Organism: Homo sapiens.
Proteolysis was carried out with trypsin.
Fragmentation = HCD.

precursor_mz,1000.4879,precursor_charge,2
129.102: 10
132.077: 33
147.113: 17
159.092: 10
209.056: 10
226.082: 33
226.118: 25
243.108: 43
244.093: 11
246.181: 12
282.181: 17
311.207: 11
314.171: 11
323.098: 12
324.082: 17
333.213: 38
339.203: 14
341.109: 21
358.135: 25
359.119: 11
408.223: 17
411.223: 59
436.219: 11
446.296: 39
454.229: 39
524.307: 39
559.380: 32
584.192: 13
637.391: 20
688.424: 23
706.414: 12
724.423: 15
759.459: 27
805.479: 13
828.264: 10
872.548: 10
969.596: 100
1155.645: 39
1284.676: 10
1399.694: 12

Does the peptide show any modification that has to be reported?
No modifications to list.

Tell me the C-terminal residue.
Lysine [K].

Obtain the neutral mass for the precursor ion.
By the relation M = (m/z − 1.00728) × 2, M is 1998.961 Da.

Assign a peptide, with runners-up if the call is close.
NQDNEDEWPLAEILSVK
Confidence in the match: very strong

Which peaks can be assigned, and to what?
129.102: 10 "y1-H2O"
132.077: 33 "?"
147.113: 17 "y1"
159.092: 10 "Imm-W"
209.056: 10 "?"
226.082: 33 "b2-NH3"
226.118: 25 "?"
243.108: 43 "b2"
244.093: 11 "internal QD"
246.181: 12 "y2"
282.181: 17 "internal PLA"
311.207: 11 "?"
314.171: 11 "internal LAE"
323.098: 12 "?"
324.082: 17 "?"
333.213: 38 "y3"
339.203: 14 "?"
341.109: 21 "b3-NH3"
358.135: 25 "b3"
359.119: 11 "internal DNE"
408.223: 17 "?"
411.223: 59 "internal PLAE"
436.219: 11 "?"
446.296: 39 "y4"
454.229: 39 "?"
524.307: 39 "internal PLAEI"
559.380: 32 "y5"
584.192: 13 "b5-NH3"
637.391: 20 "internal PLAEIL"
688.424: 23 "y6"
706.414: 12 "?"
724.423: 15 "?"
759.459: 27 "y7"
805.479: 13 "?"
828.264: 10 "b7-NH3"
872.548: 10 "y8"
969.596: 100 "y9"
1155.645: 39 "?"
1284.676: 10 "?"
1399.694: 12 "?"

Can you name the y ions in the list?
y1, y2, y3, y4, y5, y6, y7, y8 and y9.

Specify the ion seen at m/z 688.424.
m/z 688.424 is y6: the last 6 residues (EILSVK), charge 1+.

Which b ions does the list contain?
b2 and b3.